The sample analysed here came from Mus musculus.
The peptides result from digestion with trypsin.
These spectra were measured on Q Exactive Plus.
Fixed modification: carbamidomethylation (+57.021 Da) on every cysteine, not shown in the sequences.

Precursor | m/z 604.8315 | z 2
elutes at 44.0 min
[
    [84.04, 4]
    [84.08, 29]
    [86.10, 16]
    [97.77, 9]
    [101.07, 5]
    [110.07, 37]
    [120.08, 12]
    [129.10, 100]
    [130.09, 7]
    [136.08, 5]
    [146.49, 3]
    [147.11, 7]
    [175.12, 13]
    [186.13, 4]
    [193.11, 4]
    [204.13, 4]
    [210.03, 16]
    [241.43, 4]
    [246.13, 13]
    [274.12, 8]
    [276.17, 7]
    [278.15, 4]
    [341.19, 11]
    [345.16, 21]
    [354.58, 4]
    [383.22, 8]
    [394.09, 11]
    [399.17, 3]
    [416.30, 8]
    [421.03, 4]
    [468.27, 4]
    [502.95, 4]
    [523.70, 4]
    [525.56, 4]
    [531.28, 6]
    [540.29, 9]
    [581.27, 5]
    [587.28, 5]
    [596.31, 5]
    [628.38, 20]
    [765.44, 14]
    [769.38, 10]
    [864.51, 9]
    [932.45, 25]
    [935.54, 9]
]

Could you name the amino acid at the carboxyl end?
Arginine [R].

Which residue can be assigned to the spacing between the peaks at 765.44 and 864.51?
The interval measures 99.07 and matches valine (V), residue mass 99.07.

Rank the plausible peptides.
CLAVHPDKIR
ID confidence: high

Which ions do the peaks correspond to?
175.12,y1
416.30,y3
628.38,y5
765.44,y6
383.22,y6²⁺
864.51,y7
935.54,y8
468.27,y8²⁺
274.12,b2
345.16,b3
246.13,a2
84.08,Imm-K-NH3
86.10,Imm-L/I
110.07,Imm-H

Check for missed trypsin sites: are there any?
1 skipped, after K8.

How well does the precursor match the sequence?
Theory gives m/z 604.8321; the error is then -0.9 ppm.

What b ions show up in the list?
b2 and b3.

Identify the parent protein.
Echinoderm microtubule-associated protein-like 4 (Eml4, Q3UMY5), residues 325 to 334.